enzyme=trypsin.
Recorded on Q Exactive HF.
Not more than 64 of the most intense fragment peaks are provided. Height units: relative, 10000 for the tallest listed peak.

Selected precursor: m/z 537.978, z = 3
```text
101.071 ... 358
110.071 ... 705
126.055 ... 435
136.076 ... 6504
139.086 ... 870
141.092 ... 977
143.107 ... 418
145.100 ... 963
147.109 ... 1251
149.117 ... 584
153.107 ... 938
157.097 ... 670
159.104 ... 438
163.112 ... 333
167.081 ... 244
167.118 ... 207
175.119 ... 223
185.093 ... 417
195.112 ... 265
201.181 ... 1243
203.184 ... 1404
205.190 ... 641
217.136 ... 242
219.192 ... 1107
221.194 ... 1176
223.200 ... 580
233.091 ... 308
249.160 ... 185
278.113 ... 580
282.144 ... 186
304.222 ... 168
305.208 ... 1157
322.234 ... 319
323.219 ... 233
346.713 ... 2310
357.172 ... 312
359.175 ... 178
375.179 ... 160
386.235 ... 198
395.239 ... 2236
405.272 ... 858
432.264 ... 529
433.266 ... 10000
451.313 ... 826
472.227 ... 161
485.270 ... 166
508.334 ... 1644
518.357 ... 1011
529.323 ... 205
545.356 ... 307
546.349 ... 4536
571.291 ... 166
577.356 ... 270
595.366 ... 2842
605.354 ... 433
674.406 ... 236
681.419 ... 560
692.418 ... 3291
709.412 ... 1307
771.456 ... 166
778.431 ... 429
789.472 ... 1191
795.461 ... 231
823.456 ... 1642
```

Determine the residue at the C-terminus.
Lysine [K].

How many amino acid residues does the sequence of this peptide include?
Length: 9 residues.

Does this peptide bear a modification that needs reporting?
Yes, the peptide is modified: an iTRAQ 8-plex tag on the N-terminus and an iTRAQ 8-plex tag on K9.

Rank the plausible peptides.
[iTRAQ8plex]-QIYNPPSGK[iTRAQ8plex]
Probability correct: 99%

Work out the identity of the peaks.
b1 at 433.266, imm. Y at 136.076, b2 at 546.349, y4 at 692.418, y3 at 595.366, y4 2+ at 346.713, y5 2+ at 395.239, y2 at 508.334, b4 at 823.456, b3 at 709.412, y5 at 789.472, whole tag at 305.208, a2 at 518.357, a1 at 405.272, y1 at 451.313, int. YN at 278.113, a3 at 681.419, imm. Q at 101.071, y3-H2O at 577.356, int. PP at 195.112, y4-H2O at 674.406, a4 at 795.461, int. PP-CO at 167.118, b2-NH3 at 529.323, y5-H2O 2+ at 386.235, int. PPS at 282.144, y5-H2O at 771.456

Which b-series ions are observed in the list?
b1, b2, b3 and b4.

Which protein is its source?
Apoptosis inhibitor 5 (API5, A0A452EQ87), residues 479 to 487; the same sequence is also encoded elsewhere (other genes: 3).

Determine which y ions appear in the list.
y1, y2, y3, y4 and y5.

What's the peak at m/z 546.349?
Identity of m/z 546.349: b2 - the first 2 residues (QI), charge 1+.